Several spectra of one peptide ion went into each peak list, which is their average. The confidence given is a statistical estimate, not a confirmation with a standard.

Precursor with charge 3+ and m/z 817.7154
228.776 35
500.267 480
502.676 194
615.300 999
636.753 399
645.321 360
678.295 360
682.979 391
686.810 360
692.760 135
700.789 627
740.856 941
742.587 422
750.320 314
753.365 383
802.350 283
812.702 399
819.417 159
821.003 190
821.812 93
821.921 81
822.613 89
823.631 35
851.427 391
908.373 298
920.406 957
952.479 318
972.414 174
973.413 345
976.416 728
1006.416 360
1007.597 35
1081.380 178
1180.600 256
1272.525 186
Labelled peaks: {"y4": 500.267, "y5": 615.300, "b12^2": 636.753, "y11-18^2": 645.321, "b13^2": 700.789, "b14^2": 750.320, "y7": 851.427, "y8": 952.479, "b9": 972.414, "b18^2": 976.416, "b12": 1272.525}
Leading candidate: RPEC[Carbamidomethyl]TVGGDDGQQVTVHDPEVR
Probability: 90%
Other possibilities: n/a
Elemental formula: C99H159N33O38S; Monoisotopic mass: 2450.1244 Da; Cleavages seen: 7 of 21

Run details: Taxonomy: Zea mays. The spectra were recorded with CID fragmentation.